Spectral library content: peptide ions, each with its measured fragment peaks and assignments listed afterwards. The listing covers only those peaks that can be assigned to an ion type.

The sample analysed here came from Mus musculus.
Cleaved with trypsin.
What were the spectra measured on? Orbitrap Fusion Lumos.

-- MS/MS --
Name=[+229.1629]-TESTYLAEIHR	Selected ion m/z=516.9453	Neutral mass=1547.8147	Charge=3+
Mass | int | assignment
---: | ---: | ---:
110.071 | 15 | immonium H
136.075 | 100 | immonium Y
158.092 | 11 | y1-NH3
175.118 | 42 | y1
201.087 | 7 | AE internal
213.134 | 5 | y3^2
230.170 | 28 | intact tag
268.651 | 8 | y4-H2O^2
295.150 | 15 | y2-NH3
312.177 | 16 | y2
331.217 | 9 | b1
380.192 | 6 | EIH internal
425.262 | 35 | y3
460.260 | 34 | b2
529.283 | 14 | b3-H2O
547.292 | 28 | b3
554.304 | 27 | y4
608.316 | 7 | y5-NH3
620.345 | 30 | a4
625.341 | 87 | y5
630.328 | 56 | b4-H2O
648.340 | 92 | b4
738.425 | 43 | y6
783.408 | 21 | a5
793.392 | 20 | b5-H2O
811.403 | 46 | b5
Est. probability: 99%

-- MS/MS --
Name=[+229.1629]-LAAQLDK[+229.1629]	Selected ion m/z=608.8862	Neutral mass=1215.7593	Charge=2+
Mass | int | assignment
---: | ---: | ---:
143.081 | 1 | AA internal
200.103 | 2 | AQ internal
230.170 | 100 | intact tag
271.140 | 4 | AAQ internal
315.259 | 25 | a1
343.254 | 42 | b1
357.177 | 1 | QLD internal
376.275 | 64 | y1
386.296 | 9 | a2
414.291 | 39 | b2
457.333 | 5 | a3
473.290 | 1 | y2-H2O
485.328 | 26 | b3
491.302 | 18 | y2
585.392 | 9 | a4
600.374 | 4 | precursor-NH3^2
604.386 | 19 | y3
613.387 | 33 | b4
698.475 | 4 | a5
714.434 | 2 | y4-H2O
715.418 | 5 | y4-NH3
726.470 | 10 | b5
732.445 | 16 | y4
803.482 | 23 | y5
824.471 | 2 | b6-NH3
841.498 | 36 | b6
856.507 | 1 | y6-H2O
874.518 | 35 | y6
Est. probability: 99%

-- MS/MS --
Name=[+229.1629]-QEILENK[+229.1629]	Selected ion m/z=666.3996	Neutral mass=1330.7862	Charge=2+
Mass | int | assignment
---: | ---: | ---:
215.138 | 3 | EI-CO internal
230.170 | 100 | intact tag
243.134 | 3 | EI internal
330.233 | 15 | a1
358.228 | 28 | b1
376.276 | 20 | y1
459.276 | 10 | a2
473.292 | 4 | y2-NH3
487.271 | 57 | b2
490.318 | 32 | y2
572.360 | 12 | a3
600.355 | 34 | b3
619.361 | 27 | y3
713.439 | 28 | b4
732.445 | 26 | y4
814.484 | 4 | a5
842.480 | 16 | b5
845.529 | 15 | y5
956.525 | 8 | b6
974.570 | 14 | y6
Est. probability: 99%